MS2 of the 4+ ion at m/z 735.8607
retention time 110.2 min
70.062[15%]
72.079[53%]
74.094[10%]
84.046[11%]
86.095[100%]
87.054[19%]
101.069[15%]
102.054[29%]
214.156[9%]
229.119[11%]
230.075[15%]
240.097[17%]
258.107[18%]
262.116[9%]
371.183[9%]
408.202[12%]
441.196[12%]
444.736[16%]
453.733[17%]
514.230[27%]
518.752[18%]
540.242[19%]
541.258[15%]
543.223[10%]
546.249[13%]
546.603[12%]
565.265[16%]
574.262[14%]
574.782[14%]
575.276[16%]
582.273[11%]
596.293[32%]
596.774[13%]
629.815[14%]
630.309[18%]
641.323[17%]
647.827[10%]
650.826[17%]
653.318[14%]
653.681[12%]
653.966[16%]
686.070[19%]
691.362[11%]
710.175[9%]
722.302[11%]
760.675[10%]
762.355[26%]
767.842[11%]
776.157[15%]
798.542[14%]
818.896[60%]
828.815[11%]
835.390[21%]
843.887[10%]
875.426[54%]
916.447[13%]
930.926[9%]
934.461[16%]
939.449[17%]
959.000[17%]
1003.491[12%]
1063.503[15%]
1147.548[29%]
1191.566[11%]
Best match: LGHPLDDSVEQLLDNFPEFFISHDR
Probability correct: 0.90
Other possibilities: -
Modifications: none
Elemental formula: C133H194N34O42
Calculated mass: 2939.4090 Da
Matched intensity: 58%
Cleavages seen: 9 of 24
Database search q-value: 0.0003
Protein match: Uncharacterized protein (L484_013828, W9SAX9)
Position in protein: 220-244
Fragment assignments:
70.062  imm. P
72.079  imm. V
84.046  imm. E-H2O
86.095  imm. L/I
87.054  imm. N
101.069  imm. Q
102.054  imm. E
229.119  internal LD
230.075  internal DN
240.097  internal EQ-H2O
258.107  internal EQ
262.116  internal NF
441.196  internal PLDD
514.230  y4
565.265  y9-H2O²⁺
596.293  b11²⁺
647.827  y10²⁺
762.355  y12²⁺
818.896  y13²⁺
835.390  b8
875.426  y14²⁺
916.447  b9-H2O
934.461  b9
939.449  y15²⁺
1063.503  b10
1147.548  y9
1191.566  b11

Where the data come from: The sample under study is from Morus alba. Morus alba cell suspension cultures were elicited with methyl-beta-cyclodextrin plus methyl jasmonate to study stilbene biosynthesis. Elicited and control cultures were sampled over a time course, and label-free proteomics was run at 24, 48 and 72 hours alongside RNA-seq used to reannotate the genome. The sample: material: suspension culture cells; extract: total protein, phenol extraction, tryptic digest. Protease used: trypsin. Which instrument and fragmentation? 6550 iFunnel Q-TOF LC/MS and CID.